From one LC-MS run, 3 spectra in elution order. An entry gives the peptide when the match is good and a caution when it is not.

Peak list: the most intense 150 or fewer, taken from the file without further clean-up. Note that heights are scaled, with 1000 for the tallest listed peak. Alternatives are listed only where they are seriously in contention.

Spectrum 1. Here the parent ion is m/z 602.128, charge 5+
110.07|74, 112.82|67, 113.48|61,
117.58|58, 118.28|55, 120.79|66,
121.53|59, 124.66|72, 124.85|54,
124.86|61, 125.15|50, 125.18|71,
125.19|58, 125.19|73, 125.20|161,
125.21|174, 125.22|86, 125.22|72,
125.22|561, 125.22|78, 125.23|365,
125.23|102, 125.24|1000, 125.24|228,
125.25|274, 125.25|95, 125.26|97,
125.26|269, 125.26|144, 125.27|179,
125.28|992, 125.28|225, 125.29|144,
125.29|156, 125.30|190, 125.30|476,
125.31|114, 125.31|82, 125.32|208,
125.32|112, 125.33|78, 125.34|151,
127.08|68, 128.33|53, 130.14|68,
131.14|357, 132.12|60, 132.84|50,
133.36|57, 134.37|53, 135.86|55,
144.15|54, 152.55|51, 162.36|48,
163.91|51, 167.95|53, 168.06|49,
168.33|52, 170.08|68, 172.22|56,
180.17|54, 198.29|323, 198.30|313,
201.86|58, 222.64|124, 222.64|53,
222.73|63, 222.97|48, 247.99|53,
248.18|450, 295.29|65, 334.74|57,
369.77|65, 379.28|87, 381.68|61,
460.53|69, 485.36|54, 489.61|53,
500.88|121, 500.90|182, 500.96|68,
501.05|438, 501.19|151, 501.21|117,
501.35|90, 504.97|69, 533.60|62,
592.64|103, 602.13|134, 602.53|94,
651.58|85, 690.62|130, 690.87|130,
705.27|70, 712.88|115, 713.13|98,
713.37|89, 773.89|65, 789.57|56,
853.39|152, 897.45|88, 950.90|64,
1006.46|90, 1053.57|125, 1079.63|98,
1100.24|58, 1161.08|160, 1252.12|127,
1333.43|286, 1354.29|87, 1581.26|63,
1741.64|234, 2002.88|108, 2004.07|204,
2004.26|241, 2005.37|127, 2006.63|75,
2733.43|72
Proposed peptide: unassigned

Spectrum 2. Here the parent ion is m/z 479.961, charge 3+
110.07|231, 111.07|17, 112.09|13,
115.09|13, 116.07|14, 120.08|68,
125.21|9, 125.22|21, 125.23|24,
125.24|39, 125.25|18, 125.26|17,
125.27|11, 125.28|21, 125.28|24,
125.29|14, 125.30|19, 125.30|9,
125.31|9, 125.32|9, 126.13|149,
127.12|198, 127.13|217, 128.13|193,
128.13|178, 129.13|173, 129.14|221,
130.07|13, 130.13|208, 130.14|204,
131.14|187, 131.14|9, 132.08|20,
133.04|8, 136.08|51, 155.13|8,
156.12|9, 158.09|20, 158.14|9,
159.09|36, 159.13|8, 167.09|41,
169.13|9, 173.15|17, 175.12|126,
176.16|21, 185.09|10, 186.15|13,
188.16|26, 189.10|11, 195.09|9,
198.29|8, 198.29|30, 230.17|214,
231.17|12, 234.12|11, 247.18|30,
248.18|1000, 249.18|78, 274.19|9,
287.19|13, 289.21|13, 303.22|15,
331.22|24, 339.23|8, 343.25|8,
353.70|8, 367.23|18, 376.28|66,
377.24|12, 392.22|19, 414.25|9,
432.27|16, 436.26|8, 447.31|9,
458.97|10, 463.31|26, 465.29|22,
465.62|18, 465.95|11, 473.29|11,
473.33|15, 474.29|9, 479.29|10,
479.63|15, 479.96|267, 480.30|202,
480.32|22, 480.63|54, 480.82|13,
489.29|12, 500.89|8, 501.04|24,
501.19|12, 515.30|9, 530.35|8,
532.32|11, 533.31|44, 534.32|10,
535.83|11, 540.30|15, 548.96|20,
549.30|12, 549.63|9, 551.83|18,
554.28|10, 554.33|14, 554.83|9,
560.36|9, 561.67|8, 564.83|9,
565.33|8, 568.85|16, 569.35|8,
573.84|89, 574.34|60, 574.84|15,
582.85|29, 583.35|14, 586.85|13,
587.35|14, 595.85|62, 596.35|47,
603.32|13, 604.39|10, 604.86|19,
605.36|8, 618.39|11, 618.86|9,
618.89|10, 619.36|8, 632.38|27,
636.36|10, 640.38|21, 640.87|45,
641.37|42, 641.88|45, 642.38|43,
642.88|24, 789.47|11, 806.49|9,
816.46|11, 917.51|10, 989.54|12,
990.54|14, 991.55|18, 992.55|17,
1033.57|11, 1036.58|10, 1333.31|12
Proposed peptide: [TMT6plex]-TTLPRAPPLSR
Assignment confidence: speculative
Fragment matches: 479.96 precursor 3+; 129.14 reporter ion; 127.13 reporter ion; 230.17 tag ion; 130.13 reporter ion; 130.14 reporter ion; 480.30 precursor 3+ iso1; 127.12 reporter ion; 128.13 reporter ion; 131.14 reporter ion; 128.13 reporter ion; 129.13 reporter ion; 126.13 reporter ion; 175.12 y1; 480.63 precursor 3+ iso2; 632.38 b10 2+; 331.22 b1; 640.38 y6; 158.09 y1-NH3; 432.27 b2; 303.22 a1; 554.33 y10 2+; 112.09 imm. R-NH3; 231.17 tag ion iso1; 532.32 b8 2+; 554.83 y10 2+ iso1; 414.25 b2-H2O; 131.14 reporter ion

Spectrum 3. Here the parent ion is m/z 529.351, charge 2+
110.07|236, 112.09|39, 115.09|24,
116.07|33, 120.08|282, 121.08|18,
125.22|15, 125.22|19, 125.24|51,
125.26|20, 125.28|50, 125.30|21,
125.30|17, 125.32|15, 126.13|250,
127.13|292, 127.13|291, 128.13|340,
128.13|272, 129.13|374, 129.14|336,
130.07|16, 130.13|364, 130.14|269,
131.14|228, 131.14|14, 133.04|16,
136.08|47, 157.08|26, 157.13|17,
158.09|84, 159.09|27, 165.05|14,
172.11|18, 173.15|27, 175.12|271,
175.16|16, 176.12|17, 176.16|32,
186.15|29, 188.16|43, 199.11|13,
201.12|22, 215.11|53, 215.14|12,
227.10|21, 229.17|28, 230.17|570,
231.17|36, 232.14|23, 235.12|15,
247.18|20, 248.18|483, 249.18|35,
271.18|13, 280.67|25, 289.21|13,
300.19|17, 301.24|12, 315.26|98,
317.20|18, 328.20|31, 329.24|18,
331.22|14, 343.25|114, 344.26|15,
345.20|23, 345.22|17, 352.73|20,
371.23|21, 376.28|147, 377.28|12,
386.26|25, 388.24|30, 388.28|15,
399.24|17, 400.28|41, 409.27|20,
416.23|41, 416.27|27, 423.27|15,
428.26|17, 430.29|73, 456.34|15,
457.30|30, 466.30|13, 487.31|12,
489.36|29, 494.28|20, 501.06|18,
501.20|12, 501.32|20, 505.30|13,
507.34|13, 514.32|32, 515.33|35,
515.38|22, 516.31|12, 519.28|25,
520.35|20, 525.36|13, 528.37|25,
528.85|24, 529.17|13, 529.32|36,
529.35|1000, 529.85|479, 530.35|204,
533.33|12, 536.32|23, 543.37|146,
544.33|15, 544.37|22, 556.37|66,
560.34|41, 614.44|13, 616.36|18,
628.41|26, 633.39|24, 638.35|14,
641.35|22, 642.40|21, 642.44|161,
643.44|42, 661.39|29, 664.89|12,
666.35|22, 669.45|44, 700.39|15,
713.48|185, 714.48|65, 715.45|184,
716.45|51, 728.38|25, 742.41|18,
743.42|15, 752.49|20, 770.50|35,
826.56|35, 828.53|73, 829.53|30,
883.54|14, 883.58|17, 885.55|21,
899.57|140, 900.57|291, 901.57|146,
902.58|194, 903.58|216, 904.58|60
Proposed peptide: [TMT6plex]-ISLVALGR
Assignment confidence: tentative
Lower-ranked matches: [TMT6plex]-LSLVALGR (speculative)
Fragment matches (best match): 529.35 precursor 2+; 230.17 tag ion; 529.85 precursor 2+ iso1; 129.13 reporter ion; 130.13 reporter ion; 128.13 reporter ion; 129.14 reporter ion; 127.13 reporter ion; 127.13 reporter ion; 128.13 reporter ion; 175.12 y1; 130.14 reporter ion; 126.13 reporter ion; 131.14 reporter ion; 530.35 precursor 2+ iso2; 713.48 b5; 715.45 y7; 642.44 b4; 543.37 b3; 343.25 b1; 315.26 a1; 158.09 y1-NH3; 430.29 b2; 714.48 b5 iso1; 215.11 y2-NH3; 716.45 y7 iso1; 643.44 b4 iso1; 112.09 imm. R-NH3; 231.17 tag ion iso1; 515.33 y5; 826.56 b6; 328.20 y3-NH3; 628.41 y6; 232.14 y2; 544.37 b3 iso1; 515.38 a3; 371.23 int(SLVA); 520.35 precursor-H2O 2+; 399.24 y4-NH3; 345.22 y3; 883.58 b7; 176.12 y1 iso1; 300.19 int(SLV); 344.26 b1 iso1; 131.14 reporter ion; 614.44 a4; 525.36 b3-H2O

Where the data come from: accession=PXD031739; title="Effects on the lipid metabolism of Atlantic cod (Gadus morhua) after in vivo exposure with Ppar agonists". Sample organism: Gadus morhua. Sample details: material: liver. Digested with trypsin. Which instrument and fragmentation? Q Exactive and HCD.